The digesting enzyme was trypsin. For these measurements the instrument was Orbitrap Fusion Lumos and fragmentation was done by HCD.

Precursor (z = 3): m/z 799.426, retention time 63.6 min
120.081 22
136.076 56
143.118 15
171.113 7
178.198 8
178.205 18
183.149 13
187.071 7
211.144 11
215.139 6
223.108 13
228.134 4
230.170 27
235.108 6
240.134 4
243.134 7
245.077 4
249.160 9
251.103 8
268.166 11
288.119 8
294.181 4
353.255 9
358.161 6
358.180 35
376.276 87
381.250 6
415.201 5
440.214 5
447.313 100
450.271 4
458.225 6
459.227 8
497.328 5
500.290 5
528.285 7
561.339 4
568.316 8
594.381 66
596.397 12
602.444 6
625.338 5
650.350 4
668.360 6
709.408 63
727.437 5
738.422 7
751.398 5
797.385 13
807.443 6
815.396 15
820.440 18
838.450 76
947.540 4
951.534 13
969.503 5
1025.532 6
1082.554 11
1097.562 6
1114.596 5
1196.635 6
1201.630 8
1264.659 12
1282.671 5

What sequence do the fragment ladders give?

Precursor neutral mass is 2395.256 Da (m/z 799.426, charge state 3+).

The y series is read from the C-terminus and starts from water plus a proton (19.018):
y1 376.276: +357.258 = K(+229.16)
y2 447.313: +71.037 = A
y3 594.381: +147.068 = F
y4 709.408: +115.027 = D
y5 838.450: +129.042 = E
y6 951.534: +113.084 = L/I
y7 1114.596: +163.062 = Y
y8 1201.630: +87.034 = S
Last y ion to whole peptide (MH+): 1194.63 = an open gap

b ions read from the N-terminal end; the starting point is a proton (1.007):
b2 171.113: +170.106 = a gap consistent with A + V, or G + L/I
b3 228.134: +57.021 = G
b5 458.225: +230.091 = a gap consistent with E + T, or M + V
b7 668.360: +210.135 = a gap consistent with L/I + P
b8 815.396: +147.036 = M(+15.99)
b10 1025.532: +210.136 = a gap consistent with L/I + P
b11 1082.554: +57.022 = G
b13 1282.671: +200.117 = a gap consistent with L/I + S, or T + V

Given the precursor mass, the b ion at 1082.554 and the y ion at 1201.630 break bonds that are 113.09 apart: L/I

Putting the steps together: (170.106 Da)G(230.091 Da)(210.135 Da)M[Oxidation](210.136 Da)GLSYLEDFAK[TMT6plex]. This is not a full sequence. L stands for leucine or isoleucine, which have the same mass.

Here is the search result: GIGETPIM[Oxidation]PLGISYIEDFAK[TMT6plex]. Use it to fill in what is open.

GI accounts for the 170.106 gap (calc. 170.106).
ET accounts for the 230.091 gap (calc. 230.090).
PI accounts for the 210.135 gap (calc. 210.137).
PL accounts for the 210.136 gap (calc. 210.137).
The whole peptide comes to 2395.255 Da, against 2395.256 measured.

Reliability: 0.99
Labelled peaks: 120.081 [immonium F] | 136.076 [immonium Y] | 143.118 [a2] | 171.113 [b2] | 183.149 [internal-PI-CO] | 187.071 [internal-GE] | 211.144 [internal-PI] | 215.139 [internal-IE-CO] | 223.108 [internal-SY-CO] | 228.134 [b3] | 230.170 [tag ion] | 243.134 [internal-IE] | 245.077 [internal-ED] | 251.103 [internal-SY] | 268.166 [internal-PLG] | 288.119 [internal-GET] | 358.161 [internal-IED] | 358.180 [internal-PIM[Oxidation]] | 376.276 [y1] | 381.250 [internal-PLGI] | 415.201 [internal-M[Oxidation]PLG] | 440.214 [b5-H2O] | 447.313 [y2] | 458.225 [b5] | 459.227 [internal-TPIM[Oxidation]] | 568.316 [internal-PIM[Oxidation]PL] | 594.381 [y3] | 625.338 [internal-PIM[Oxidation]PLG] | 650.350 [b7-H2O] | 668.360 [b7] | 709.408 [y4] | 751.398 [b8-CH4SO] | 797.385 [b8-H2O] | 815.396 [b8] | 820.440 [y5-H2O] | 838.450 [y5] | 951.534 [y6] | 1025.532 [b10] | 1082.554 [b11] | 1097.562 [y7-NH3] | 1114.596 [y7] | 1201.630 [y8] | 1264.659 [b13-H2O] | 1282.671 [b13]